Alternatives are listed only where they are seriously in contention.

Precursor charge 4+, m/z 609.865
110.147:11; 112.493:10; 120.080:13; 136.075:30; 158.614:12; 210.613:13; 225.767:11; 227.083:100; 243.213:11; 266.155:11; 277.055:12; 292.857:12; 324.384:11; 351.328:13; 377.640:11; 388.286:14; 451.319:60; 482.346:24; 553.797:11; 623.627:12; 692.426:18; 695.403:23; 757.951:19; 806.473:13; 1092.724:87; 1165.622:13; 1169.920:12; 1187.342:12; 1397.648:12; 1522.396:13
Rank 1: (tmtpro)-LLK(tmtpro)EYQELM(ox)NVK(tmtpro)
Estimated probability: 90%
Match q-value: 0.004
Precursor neutral mass: 2435.431 Da
Residues whose order the peaks leave open: L1-K3, Y5-Q6, E7-V11
Annotation: {"136.075": "immonium Y", "451.319": "y(1)", "482.346": "b(3) 2+", "692.426": "b(6) 2+", "1092.724": "b(4)"}

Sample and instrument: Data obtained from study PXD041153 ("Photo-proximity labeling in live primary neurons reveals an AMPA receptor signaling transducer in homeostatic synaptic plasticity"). The material is from Rattus norvegicus. Conditions of this sample: material: primary neurons. Digest: trypsin. MS used: Orbitrap Exploris 480. The peak lists were processed by MaxQuant, which moves fragments of known charge to their 1+ m/z.